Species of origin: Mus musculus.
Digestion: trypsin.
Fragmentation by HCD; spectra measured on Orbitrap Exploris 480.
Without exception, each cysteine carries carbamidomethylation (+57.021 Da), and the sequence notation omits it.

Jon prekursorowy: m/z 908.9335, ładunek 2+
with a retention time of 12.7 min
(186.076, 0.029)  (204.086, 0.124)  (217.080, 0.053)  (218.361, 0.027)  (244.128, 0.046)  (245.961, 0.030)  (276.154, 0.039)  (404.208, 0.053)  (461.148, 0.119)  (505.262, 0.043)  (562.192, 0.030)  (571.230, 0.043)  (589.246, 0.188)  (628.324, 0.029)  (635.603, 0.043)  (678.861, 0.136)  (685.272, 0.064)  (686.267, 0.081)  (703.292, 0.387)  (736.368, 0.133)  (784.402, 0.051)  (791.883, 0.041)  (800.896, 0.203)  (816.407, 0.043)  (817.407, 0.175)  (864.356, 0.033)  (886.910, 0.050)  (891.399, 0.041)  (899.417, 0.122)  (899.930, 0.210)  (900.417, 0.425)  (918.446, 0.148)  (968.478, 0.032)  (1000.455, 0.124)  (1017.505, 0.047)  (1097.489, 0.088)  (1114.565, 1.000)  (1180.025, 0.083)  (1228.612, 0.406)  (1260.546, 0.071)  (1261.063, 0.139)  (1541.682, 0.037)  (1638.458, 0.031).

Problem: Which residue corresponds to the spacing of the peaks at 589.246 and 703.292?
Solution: Subtraction gives 114.046, which matches the residue mass of asparagine (N) (114.043).

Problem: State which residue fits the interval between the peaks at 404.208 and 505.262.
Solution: Measured gap 101.054 versus residue mass 101.048: a match to threonine (T).

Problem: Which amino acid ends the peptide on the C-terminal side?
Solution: K (lysine).

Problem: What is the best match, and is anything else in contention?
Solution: TDEDKNPVTNPTTQEK [98%]

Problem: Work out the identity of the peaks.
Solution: y10+ = 1114.565 | precursor-NH3++ = 900.417 | y11+ = 1228.612 | b6+ = 703.292 | precursor-H2O++ = 899.930 | y14++ = 800.896 | b5+ = 589.246 | y7+ = 817.407 | y8+ = 918.446 | y12++ = 678.861 | y13++ = 736.368 | b9+ = 1000.455 | b8+ = 899.417 | b4+ = 461.148 | b10-NH3+ = 1097.489 | b6-NH3+ = 686.267 | b6-H2O+ = 685.272 | b2+ = 217.080 | y3+ = 404.208 | y9+ = 1017.505 | int. DK = 244.128 | y4+ = 505.262 | b5-H2O+ = 571.230 | y14-H2O++ = 791.883 | y2+ = 276.154 | b14+ = 1541.682

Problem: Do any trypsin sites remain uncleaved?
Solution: Yes; the enzyme missed 1, after K5.

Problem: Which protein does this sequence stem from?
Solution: Solute carrier organic anion transporter family member 1B2 (Slco1b2, Q9JJL3), residues 296 to 311.

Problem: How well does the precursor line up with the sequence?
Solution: Calculated m/z: 908.9316; error: +2.1 ppm.